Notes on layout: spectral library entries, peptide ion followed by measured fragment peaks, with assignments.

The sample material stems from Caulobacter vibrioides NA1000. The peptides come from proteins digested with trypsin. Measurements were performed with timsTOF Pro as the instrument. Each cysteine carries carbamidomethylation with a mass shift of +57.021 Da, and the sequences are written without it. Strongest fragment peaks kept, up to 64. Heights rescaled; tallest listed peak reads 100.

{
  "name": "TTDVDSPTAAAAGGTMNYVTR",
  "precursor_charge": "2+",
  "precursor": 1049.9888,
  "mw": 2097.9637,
  "x": [276.167,318.129,366.147,371.191,375.192,417.196,425.164,428.219,440.220,465.247,471.742,514.227,532.233,533.221,551.256,572.308,575.187,575.236,583.232,600.227,601.241,613.295,619.254,619.274,624.297,652.332,740.863,754.138,784.381,784.900,786.387,791.412,800.361,830.367,842.987,851.459,872.403,903.442,919.458,919.501,940.936,941.454,948.953,950.437,959.431,978.305,992.033,998.458,999.483,1012.483,1012.513,1017.477,1019.954,1030.472,1056.034,1057.043,1069.497,1101.503,1103.520,1141.553,1160.553,1211.567,2081.955,2098.961],
  "abundance": [5,4,3,2,2,4,3,2,2,2,3,2,5,2,2,2,3,2,2,2,8,2,5,2,2,3,4,3,7,3,2,2,2,2,2,2,2,2,2,2,3,4,2,2,4,3,3,2,6,3,2,2,2,9,2,3,2,4,2,3,2,3,10,100],
  "ion": ["y2","b3","","","","b4","","","","","","","b5","","","","","","","","b6-H2O","","b6","","","y5","y15++","","y16++","","","","","","","","","","","","","y8","y19++","","b10","","","y9","y20++","","","","","b11","","","y10","b12","","","","y12","","prec"]
}
Reliability: almost certain

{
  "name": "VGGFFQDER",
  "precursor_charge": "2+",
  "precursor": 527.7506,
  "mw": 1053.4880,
  "x": [295.145,304.160,333.192,339.151,347.657,357.191,358.047,361.189,365.747,377.165,386.045,402.161,418.690,419.187,421.192,427.176,427.693,445.246,454.199,460.199,463.240,479.193,498.131,510.224,511.219,518.730,519.782,520.222,547.245,547.269,557.236,558.321,558.339,615.296,626.277,633.314,644.358,659.276,671.421,677.291,677.320,686.338,688.372,694.315,702.381,725.340,732.385,739.374,757.377,794.350,826.388,841.381,870.468,898.406,925.438,939.397,943.467,955.427,957.493,958.493,996.423,1056.460,1056.553,1058.423],
  "abundance": [3,35,13,6,4,5,5,7,4,4,6,3,6,33,7,4,4,3,7,6,6,3,4,5,8,5,4,6,66,4,7,5,11,12,10,5,7,5,9,6,5,10,3,94,9,10,4,6,7,4,4,23,6,57,6,3,4,100,10,11,9,51,10,11],
  "ion": ["internal FF","y2","a4","y5-NH3++","y5++","","","b4","","","","y3-NH3","","y3","y6++","","","","","","","","","","","","","","y4","","","","","","","","","","","y5-NH3","","","","y5","","","","","","","","y6","","y7","","","","y8","","","","","",""]
}
Reliability: almost certain

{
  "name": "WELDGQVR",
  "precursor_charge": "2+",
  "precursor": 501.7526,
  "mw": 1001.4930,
  "x": [205.116,213.156,216.102,219.606,239.080,254.099,270.122,271.109,285.154,288.130,288.140,299.103,316.130,325.189,338.188,344.184,354.168,355.125,366.210,367.209,375.218,384.192,389.223,390.705,396.188,402.257,411.220,412.186,414.192,418.266,429.226,435.159,437.199,442.245,459.264,459.269,462.267,484.235,484.729,527.215,533.317,539.246,574.294,584.230,599.325,611.254,620.356,628.300,669.369,670.354,687.377,729.388,756.358,782.368,798.405,816.419,853.425,871.432,874.461,885.473,909.441,985.467,1001.488,1004.546],
  "abundance": [2,2,9,2,2,3,2,6,3,7,2,18,8,3,2,2,2,2,2,3,2,5,2,2,2,2,2,6,2,2,3,2,3,2,13,45,3,4,3,3,2,3,60,2,3,2,2,2,2,2,100,3,2,2,20,67,3,8,3,2,2,12,4,13],
  "ion": ["","","","","","","","","internal GQV","","","","b2","","","","","","","","","","","","","","","","","","","","","y4-NH3","","y4","","","","","","","y5","","","","","","y6-H2O","y6-NH3","y6","","","","y7-H2O","y7","","","","","","","",""]
}
Reliability: almost certain